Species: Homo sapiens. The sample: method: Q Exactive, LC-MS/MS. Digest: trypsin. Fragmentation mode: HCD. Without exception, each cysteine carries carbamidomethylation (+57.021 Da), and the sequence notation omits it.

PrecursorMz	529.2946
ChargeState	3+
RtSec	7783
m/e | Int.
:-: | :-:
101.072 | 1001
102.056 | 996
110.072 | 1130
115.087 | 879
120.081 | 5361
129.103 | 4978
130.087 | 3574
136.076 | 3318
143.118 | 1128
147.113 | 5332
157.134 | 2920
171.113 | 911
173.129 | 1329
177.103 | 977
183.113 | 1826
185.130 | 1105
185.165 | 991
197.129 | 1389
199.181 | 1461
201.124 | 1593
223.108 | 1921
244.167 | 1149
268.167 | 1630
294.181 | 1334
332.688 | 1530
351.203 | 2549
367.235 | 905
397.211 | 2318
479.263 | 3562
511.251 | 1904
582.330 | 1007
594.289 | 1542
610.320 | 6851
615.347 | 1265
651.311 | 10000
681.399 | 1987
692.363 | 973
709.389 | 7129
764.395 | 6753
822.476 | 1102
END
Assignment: (+42.01)-VPKENVLIGDGAGFK (firm, 99%)
Modifications: acetylation on the N-terminus
Monoisotopic mass: 1584.8512 Da
Share of listed intensity explained: 68%
Protein match: Medium-chain specific acyl-CoA dehydrogenase, mitochondrial (ACADM, P11310)
Residues: 257-271
Observed mass: 1584.862 Da
Peak assignments: Imm-E = 102.056, Imm-F = 120.081, y1-H2O = 129.103, y1-NH3 = 130.087, internal IG-CO = 143.118, y1 = 147.113, internal IG = 171.113, y2 = 294.181, y3 = 351.203, b3 = 367.235, y5 = 479.263, a5 = 582.330, y6 = 594.289, b5 = 610.320, y7 = 651.311, a6 = 681.399, b6-NH3 = 692.363, b6 = 709.389, y8 = 764.395, b7 = 822.476